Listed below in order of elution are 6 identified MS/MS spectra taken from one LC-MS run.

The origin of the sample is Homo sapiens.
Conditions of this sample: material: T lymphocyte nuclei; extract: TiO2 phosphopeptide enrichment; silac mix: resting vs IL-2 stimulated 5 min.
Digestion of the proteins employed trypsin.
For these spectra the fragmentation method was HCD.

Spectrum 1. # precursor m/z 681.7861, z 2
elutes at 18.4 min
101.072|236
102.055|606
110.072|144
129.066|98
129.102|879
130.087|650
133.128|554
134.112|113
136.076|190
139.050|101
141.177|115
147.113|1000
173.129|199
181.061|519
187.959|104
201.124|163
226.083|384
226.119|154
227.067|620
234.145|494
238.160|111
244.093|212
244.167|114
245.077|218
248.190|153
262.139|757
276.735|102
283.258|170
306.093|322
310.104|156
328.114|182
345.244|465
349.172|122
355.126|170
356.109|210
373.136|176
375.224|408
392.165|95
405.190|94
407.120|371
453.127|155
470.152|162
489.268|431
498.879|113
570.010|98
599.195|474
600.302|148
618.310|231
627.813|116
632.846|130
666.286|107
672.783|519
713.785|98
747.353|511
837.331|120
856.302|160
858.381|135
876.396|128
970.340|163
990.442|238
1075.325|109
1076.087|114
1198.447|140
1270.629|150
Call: QN[Deamidated]ENEEENLDK
Confidence: 95%
Chemical formula: C53H83N15O27 | Matched intensity: 60% | Precursor neutral mass: 1361.558 Da
Fragment matches: y(1) = 147.113, y(2) = 262.139, y(3) = 375.224, y(4) = 489.268, y(5) = 618.310, y(6) = 747.353, y(7) = 876.396, y(8) = 990.442, b(2) = 244.093, b(3) = 373.136, y(1)-H2O = 129.102, y(1)-NH3 = 130.087, y(5)-H2O = 600.302, y(7)-H2O = 858.381, b(2)-H2O = 226.083, b(2)-NH3 = 227.067, b(3)-H2O = 355.126, b(3)-NH3 = 356.109, b(4)-NH3 = 470.152, b(5)-NH3 = 599.195, b(7)-H2O = 856.302, b(8)-H2O = 970.340, b(10)-H2O = 1198.447, a(1) = 101.072, prec-H2O(2+) = 672.783, int N[Deamidated]E = 245.077, immonium E = 102.055

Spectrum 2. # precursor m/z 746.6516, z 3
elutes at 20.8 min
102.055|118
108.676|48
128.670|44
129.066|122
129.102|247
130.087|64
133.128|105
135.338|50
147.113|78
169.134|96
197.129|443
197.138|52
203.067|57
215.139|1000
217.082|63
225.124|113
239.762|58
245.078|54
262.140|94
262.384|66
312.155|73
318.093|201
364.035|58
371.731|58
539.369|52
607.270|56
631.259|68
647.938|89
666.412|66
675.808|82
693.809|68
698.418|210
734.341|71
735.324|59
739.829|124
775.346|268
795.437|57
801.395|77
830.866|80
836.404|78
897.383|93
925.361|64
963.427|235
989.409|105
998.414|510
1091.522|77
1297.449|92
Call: EISDDEAEEEKGEKEEEDK
Confidence: 90%
Chemical formula: C89H140N22O45 | Matched intensity: 62% | Precursor neutral mass: 2236.933 Da
Fragment matches: y(1) = 147.113, y(2) = 262.140, y(8) = 963.427, y(9) = 1091.522, y(12)(2+) = 739.829, y(13)(2+) = 775.346, y(15)(2+) = 897.383, y(17)(2+) = 998.414, y(1)-H2O = 129.102, y(1)-NH3 = 130.087, y(5)-H2O = 631.259, y(14)-H2O(2+) = 830.866, y(17)-H2O(2+) = 989.409, b(2)-H2O = 225.124, b(3)-H2O = 312.155, a(1) = 102.055, a(2) = 215.139, int SD = 203.067, int DE-CO = 217.082, int DE = 245.078, int SDD = 318.093

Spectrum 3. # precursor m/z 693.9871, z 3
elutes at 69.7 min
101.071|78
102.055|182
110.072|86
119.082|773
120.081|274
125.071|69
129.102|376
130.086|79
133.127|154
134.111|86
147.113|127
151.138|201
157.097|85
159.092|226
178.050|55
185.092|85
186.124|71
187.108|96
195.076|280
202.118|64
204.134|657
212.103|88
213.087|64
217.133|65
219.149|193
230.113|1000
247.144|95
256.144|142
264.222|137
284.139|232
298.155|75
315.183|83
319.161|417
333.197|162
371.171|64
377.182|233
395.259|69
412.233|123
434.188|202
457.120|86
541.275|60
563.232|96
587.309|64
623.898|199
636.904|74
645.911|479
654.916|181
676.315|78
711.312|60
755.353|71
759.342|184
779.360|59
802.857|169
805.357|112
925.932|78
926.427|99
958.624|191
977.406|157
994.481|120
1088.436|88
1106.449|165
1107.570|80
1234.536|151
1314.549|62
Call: TQFVSPWKEGDELEDN[Deamidated]GK
Confidence: 99%
Chemical formula: C91H134N22O34 | Matched intensity: 63% | Precursor neutral mass: 2078.939 Da
Fragment matches: y(1) = 147.113, y(2) = 204.134, y(3) = 319.161, y(4) = 434.188, y(5) = 563.232, y(6) = 676.315, y(7) = 805.357, y(9) = 977.406, y(10) = 1106.449, y(11) = 1234.536, y(13)(2+) = 759.342, y(14)(2+) = 802.857, y(16)(2+) = 925.932, b(2) = 230.113, b(3) = 377.182, y(1)-H2O = 129.102, y(1)-NH3 = 130.086, y(2)-H2O = 186.124, y(2)-NH3 = 187.108, y(10)-H2O = 1088.436, b(2)-H2O = 212.103, b(2)-NH3 = 213.087, a(2) = 202.118, int SP-CO = 157.097, int SP = 185.092, int FV-CO = 219.149, int FV = 247.144, int PW-CO = 256.144, int PW = 284.139, int WK = 315.183, int SPW = 371.171, int PWK = 412.233, int PWKE = 541.275, immonium Q = 101.071, immonium E = 102.055, immonium F = 120.081, immonium W = 159.092, y(16)(2+) iso1 = 926.427

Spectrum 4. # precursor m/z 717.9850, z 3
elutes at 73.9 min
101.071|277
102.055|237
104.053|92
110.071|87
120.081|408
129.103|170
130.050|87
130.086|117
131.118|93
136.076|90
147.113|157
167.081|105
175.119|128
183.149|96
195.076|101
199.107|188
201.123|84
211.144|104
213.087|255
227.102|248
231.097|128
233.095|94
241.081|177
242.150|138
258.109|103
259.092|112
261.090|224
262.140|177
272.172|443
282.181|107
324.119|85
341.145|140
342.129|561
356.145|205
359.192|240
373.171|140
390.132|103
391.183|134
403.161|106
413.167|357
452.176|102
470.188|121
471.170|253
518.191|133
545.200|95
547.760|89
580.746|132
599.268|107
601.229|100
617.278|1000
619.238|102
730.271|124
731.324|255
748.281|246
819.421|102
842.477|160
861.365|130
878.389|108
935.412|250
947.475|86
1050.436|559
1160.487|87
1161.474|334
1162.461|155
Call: MEEQTEILQN[Deamidated]GFNPEEDK
Confidence: 99%
Chemical formula: C90H138N22O37S | Matched intensity: 69% | Precursor neutral mass: 2150.933 Da
Fragment matches: y(1) = 147.113, y(2) = 262.140, y(3) = 391.183, y(5) = 617.278, y(6) = 731.324, y(7) = 878.389, y(8) = 935.412, y(9) = 1050.436, b(2) = 261.090, b(3) = 390.132, b(4) = 518.191, b(5) = 619.238, b(6) = 748.281, b(7) = 861.365, y(1)-H2O = 129.103, y(1)-NH3 = 130.086, y(3)-H2O = 373.171, y(5)-H2O = 599.268, y(10)-H2O = 1160.487, y(10)-NH3 = 1161.474, y(10)-H2O(2+) = 580.746, b(5)-H2O = 601.229, b(6)-H2O = 730.271, a(2) = 233.095, int PE-CO = 199.107, int TE-H2O = 213.087, int PE = 227.102, int TE = 231.097, int EE-H2O = 241.081, int LQ = 242.150, int EQ = 258.109, int EE = 259.092, int NPE = 341.145, int PEE = 356.145, int NPEE = 470.188, int PEED = 471.170, immonium Q = 101.071, immonium E = 102.055, immonium M = 104.053, immonium F = 120.081

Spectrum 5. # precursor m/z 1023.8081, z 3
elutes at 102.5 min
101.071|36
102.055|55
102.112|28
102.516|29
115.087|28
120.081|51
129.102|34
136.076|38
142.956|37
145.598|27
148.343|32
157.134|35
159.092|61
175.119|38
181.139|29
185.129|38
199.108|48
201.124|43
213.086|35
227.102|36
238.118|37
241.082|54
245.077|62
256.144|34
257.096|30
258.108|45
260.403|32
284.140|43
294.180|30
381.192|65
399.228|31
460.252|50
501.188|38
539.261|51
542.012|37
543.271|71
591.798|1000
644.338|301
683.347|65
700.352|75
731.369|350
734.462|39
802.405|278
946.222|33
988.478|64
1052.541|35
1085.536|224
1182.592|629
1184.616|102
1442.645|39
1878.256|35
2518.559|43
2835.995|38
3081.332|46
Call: LALDGETLGEEEQEDEQPPWASPSPTSR at M+1
Confidence: 90%
Chemical formula: C130H198N34O52 | Matched intensity: 76% | Precursor neutral mass: 3068.402 Da (M+1 peak)
Fragment matches: y(1) = 175.119, y(4) = 460.252, y(6) = 644.338, y(7) = 731.369, y(8) = 802.405, y(9) = 988.478, y(10) = 1085.536, y(10)(2+) = 543.271, y(11) = 1182.592, y(11)(2+) = 591.798, y(26)(2+) = 1442.645, b(2) = 185.129, b(7) = 700.352, a(2) = 157.134, int PT = 199.108, int ED = 245.077, int PW-CO = 256.144, int EQ = 258.108, int PW = 284.140, int PPW = 381.192, int PPWAS = 539.261, immonium Q = 101.071, immonium E = 102.055, immonium W = 159.092

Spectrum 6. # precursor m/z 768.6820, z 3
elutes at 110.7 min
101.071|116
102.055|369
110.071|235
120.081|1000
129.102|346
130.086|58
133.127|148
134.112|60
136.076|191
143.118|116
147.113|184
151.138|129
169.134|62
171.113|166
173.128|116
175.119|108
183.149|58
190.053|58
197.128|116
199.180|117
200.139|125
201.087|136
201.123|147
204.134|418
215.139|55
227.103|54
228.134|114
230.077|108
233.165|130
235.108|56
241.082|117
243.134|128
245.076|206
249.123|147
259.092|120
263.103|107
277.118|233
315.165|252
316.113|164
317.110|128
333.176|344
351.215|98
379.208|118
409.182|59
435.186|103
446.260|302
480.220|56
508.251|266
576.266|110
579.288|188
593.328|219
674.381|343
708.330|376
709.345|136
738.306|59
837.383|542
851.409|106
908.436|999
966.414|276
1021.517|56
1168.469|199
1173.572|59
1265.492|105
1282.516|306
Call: VAAHEAEEESDNIAEDFLEGK at M+1
Confidence: 90%
Chemical formula: C97H147N25O40 | Matched intensity: 71% | Precursor neutral mass: 2303.024 Da (M+1 peak)
Fragment matches: y(1) = 147.113, y(2) = 204.134, y(3) = 333.176, y(4) = 446.260, y(5) = 593.328, y(8) = 908.436, y(9) = 1021.517, b(2) = 171.113, b(4) = 379.208, b(5) = 508.251, b(6) = 579.288, b(7) = 708.330, b(9) = 966.414, b(11) = 1168.469, b(12) = 1282.516, y(1)-H2O = 129.102, y(1)-NH3 = 130.086, y(3)-H2O = 315.165, b(12)-NH3 = 1265.492, a(2) = 143.118, a(4) = 351.215, int NI-CO = 200.139, int EA = 201.087, int LE-CO = 215.139, int NI = 228.134, int DN = 230.077, int DF-CO = 235.108, int EE-H2O = 241.082, int LE = 243.134, int ED = 245.076, int EE = 259.092, int DF = 263.103, int AED = 316.113, int SDN = 317.110, int AAHE = 409.182, immonium E = 102.055, immonium H = 110.071, immonium F = 120.081